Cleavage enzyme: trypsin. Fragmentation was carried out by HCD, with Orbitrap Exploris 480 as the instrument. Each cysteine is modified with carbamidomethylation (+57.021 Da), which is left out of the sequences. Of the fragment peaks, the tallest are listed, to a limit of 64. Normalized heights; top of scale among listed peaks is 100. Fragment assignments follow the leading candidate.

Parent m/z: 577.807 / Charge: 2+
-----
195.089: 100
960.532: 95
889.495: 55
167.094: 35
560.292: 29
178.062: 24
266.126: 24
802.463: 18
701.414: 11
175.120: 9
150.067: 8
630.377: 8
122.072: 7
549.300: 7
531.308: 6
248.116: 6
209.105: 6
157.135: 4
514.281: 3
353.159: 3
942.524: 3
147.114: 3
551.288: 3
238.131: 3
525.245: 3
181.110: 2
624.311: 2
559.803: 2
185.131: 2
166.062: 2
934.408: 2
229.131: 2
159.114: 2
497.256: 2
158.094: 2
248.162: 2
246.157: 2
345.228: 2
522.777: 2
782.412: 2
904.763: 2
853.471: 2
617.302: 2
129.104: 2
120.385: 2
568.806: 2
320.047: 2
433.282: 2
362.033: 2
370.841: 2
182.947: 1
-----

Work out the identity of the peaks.
158.094 -> y1-NH3, 167.094 -> a2, 175.120 -> y1, 181.110 -> internal HA-CO, 195.089 -> b2, 209.105 -> internal HA, 229.131 -> y2-NH3, 238.131 -> a3, 246.157 -> y2, 248.116 -> b3-H2O, 266.126 -> b3, 345.228 -> y3, 353.159 -> b4, 514.281 -> y4-NH3, 525.245 -> b6, 531.308 -> y4, 549.300 -> y10 2+, 568.806 -> precursor-H2O 2+, 624.311 -> b7, 630.377 -> y5, 701.414 -> y6, 802.463 -> y7, 889.495 -> y8, 942.524 -> y9-H2O, 960.532 -> y9

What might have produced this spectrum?
GHASTAVWVAR
Assignment confidence: near certain, 99%
Other candidates: none

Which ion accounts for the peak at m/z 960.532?
The peak at m/z 960.532 is assigned to y9, which represents the last 9 residues (ASTAVWVAR), charge 1+.

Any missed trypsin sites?
It has none.

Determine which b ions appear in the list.
b2, b3, b4, b6 and b7.